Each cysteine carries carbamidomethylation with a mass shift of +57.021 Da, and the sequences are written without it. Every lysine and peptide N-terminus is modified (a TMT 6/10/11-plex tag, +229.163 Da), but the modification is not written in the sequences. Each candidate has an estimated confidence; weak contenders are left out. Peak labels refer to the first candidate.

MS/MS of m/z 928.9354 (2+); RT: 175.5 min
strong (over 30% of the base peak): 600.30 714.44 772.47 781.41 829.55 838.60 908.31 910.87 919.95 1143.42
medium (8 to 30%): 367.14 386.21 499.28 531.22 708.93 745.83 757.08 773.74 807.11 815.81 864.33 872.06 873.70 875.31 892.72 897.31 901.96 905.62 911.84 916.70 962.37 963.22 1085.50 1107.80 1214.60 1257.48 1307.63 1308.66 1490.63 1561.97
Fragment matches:
m/z 367.14: y3 +ANY
m/z 772.47: y6 +EFE
m/z 1143.42: y9 +PNC
m/z 1257.48: y10 +N
m/z 386.21: b2 +GV
m/z 499.28: b3 +L
m/z 600.30: b4 +T
m/z 714.44: b5 +N
m/z 1085.50: b8 +PNC
m/z 1214.60: b9 +E
m/z 1490.63: b11 +FE
m/z 919.95: parent-18^2
Best match: GVLTNPNCEFEANY
Certainty: very strong, 99%
Mods: only the fixed ones | Chemical formula: C78[13C]4H122N19[15N]O27S | Error: -2.7 ppm | Explained intensity: 39% | Backbone bonds with an ion: 7 of 13 | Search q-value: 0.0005 | Termini: one end was not made by the enzyme | Order taken from the database: G1-V2, P6-C8, F10-E11, A12-Y14

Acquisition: Source organism: Rattus norvegicus. The sample: strain: Han Wistar (RjHan:WI); time: 12 weeks on diet; diet: CDAA and CSAA animals mixed in one TMT plex. Cleaved with trypsin. The spectra come from Orbitrap Fusion Lumos, and fragmentation was by CID. Expect fragment mass errors of up to 0.5 m/z.